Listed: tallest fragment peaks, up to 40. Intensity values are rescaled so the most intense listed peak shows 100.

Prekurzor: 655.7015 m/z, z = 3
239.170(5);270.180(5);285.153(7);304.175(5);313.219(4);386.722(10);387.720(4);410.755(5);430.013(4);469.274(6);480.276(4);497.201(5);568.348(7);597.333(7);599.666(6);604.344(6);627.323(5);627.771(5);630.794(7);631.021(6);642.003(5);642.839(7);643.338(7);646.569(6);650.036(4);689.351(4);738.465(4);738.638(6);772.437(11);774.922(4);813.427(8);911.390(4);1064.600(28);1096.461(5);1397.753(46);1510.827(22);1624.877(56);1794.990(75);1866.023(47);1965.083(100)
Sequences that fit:
1. VAGLNIIRPSGDPAAGSTIR | 90%
Modifications: none; Elemental formula: C84H145N27O27; Mass error: +1.2 ppm; Matched intensity: 55%; Bonds covered: 8 of 19; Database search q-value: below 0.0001; Protein's organism: Flavobacterium johnsoniae
Matched peaks: y(8)++ (386.722), b(8)-NH3++ (410.755), b(6) (568.348), b(12)++ (597.333), y(6) (604.344), y(13)++ (642.839), y(13)++ M+1 (643.338), prec-NH3+++ (650.036), y(8) (772.437), y(14) (1397.753), y(15) (1510.827), y(16) (1624.877), y(18) (1794.990), y(19) (1866.023)

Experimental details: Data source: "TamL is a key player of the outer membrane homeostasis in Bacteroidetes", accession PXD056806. The origin of the sample is Flavobacterium johnsoniae. Conditions of this sample: medium: CYE medium. The peptides result from digestion with trypsin. The experiment used timsTOF Pro as its mass spectrometer.